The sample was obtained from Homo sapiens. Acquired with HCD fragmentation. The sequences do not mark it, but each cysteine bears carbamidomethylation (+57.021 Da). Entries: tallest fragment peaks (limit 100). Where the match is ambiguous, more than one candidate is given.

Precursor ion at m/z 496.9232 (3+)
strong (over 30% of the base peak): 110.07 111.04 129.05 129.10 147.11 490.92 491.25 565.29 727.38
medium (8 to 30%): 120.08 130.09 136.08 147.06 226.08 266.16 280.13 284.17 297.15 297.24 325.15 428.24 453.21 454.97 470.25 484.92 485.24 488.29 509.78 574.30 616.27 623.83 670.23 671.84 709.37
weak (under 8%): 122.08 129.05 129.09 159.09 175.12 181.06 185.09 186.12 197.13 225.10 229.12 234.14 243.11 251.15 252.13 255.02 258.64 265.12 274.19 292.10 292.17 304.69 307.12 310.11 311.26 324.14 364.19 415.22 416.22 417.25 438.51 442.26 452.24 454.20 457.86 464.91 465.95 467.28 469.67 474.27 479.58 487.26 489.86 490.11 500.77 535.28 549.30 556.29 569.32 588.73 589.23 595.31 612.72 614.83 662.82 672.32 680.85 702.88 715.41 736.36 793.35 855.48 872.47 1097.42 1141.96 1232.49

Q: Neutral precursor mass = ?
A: Taking the proton mass 1.00728 off the m/z and then multiplying by 3 gives 1487.748 Da.

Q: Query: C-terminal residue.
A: Lysine, K.

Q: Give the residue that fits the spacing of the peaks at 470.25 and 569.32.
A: A difference of 99.07 is observed; it matches valine (V), residue mass 99.07.

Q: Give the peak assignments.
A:
- 110.07: Imm-H
- 129.10: y1-H2O
- 130.09: y1-NH3
- 136.08: Imm-Y
- 147.11: y1
- 159.09: Imm-W
- 186.12: internal KG
- 225.10: b2-H2O
- 226.08: b2-NH3
- 229.12: internal VE
- 243.11: b2
- 266.16: y2-H2O
- 284.17: y2
- 292.17: internal YK
- 324.14: internal WH
- 325.15: b3-NH3
- 364.19: y6++
- 428.24: y7++
- 452.24: y3-H2O
- 453.21: b4-H2O
- 454.20: b4-NH3
- 470.25: y3
- 490.92: parent-H2O+++
- 491.25: parent-NH3+++
- 500.77: y8-H2O++
- 509.78: y8++
- 565.29: y9-H2O++
- 569.32: y4
- 574.30: y9++
- 614.83: y10-H2O++
- 616.27: b5-H2O
- 623.83: y10++
- 662.82: b11-H2O++
- 671.84: b11++
- 680.85: y11++
- 709.37: y6-H2O
- 727.38: y6
- 855.48: y7

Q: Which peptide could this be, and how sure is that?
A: QNVEYKGTVWHK
ID confidence: 0.99

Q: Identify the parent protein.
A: Four and a half LIM domains protein 1 (FHL1, Q13642), residues 113 to 124.

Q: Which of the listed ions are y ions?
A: y1, y2, y3, y4, y6, y7, y8, y9, y10 and y11.

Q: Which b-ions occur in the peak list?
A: b2 and b11.

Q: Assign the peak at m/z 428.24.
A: The ion y7++ accounts for m/z 428.24: the last 7 residues (KGTVWHK), charge 2+.